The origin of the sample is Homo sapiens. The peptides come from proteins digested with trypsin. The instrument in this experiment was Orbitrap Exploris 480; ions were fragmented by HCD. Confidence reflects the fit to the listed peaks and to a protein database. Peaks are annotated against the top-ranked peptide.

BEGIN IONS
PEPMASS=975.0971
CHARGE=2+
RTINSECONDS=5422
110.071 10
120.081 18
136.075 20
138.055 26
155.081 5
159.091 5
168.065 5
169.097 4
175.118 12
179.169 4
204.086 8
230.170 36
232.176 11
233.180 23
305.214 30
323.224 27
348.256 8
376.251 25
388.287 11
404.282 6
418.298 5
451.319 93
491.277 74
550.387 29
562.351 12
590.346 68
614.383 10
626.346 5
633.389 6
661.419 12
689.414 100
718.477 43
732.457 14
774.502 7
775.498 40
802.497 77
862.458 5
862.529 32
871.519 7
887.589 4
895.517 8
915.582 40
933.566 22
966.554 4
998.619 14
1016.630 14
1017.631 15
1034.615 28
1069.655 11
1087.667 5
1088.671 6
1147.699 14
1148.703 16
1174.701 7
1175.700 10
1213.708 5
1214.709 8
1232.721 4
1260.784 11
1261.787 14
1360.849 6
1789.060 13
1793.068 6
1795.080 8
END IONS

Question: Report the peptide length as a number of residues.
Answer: A total of 14 residues.

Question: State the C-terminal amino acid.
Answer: K, lysine.

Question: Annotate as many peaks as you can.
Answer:
| m/z | ion |
|---|---|
| 451.319 | y1 +K[TMTpro] |
| 550.387 | y2 +V |
| 718.477 | y4 +PA |
| 775.498 | y5 +G |
| 862.529 | y6 +S |
| 933.566 | y7 +A |
| 1034.615 | y8 +T |
| 1147.699 | y9 +L |
| 1260.784 | y10 +L |
| 376.251 | b1 +[TMTpro]-A |
| 491.277 | b2 +D |
| 590.346 | b3 +V |
| 689.414 | b4 +V |
| 802.497 | b5 +L |
| 915.582 | b6 +L |
| 1016.630 | b7 +T |
| 1087.667 | b8 +A |
| 1174.701 | b9 +S |
| 998.619 | b7-H2O |
| 1069.655 | b8-H2O |
| 1213.708 | b10-H2O |
| 348.256 | a1 |
| 562.351 | a3 |
| 661.419 | a4 |
| 774.502 | a5 |
| 887.589 | a6 |
| 155.081 | internal-GP |
| 169.097 | internal-PA |
| 305.214 | tag ion |
| 1017.631 | b7 M+1 |
| 1088.671 | b8 M+1 |
| 1148.703 | y9 M+1 |
| 1175.700 | b9 M+1 |
| 1261.787 | y10 M+1 |

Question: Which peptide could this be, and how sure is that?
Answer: [TMTpro]-ADVVLLTASGPAVK[TMTpro] (firm, 99%)

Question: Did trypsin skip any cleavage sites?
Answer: Missed sites: 0.

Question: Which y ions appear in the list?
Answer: y1, y2, y4, y5, y6, y7, y8, y9 and y10.

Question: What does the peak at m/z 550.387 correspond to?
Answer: At m/z 550.387 the ion is y2, which denotes the last 2 residues (VK), charge 1+.

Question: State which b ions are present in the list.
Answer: b1, b2, b3, b4, b5, b6, b7, b8 and b9.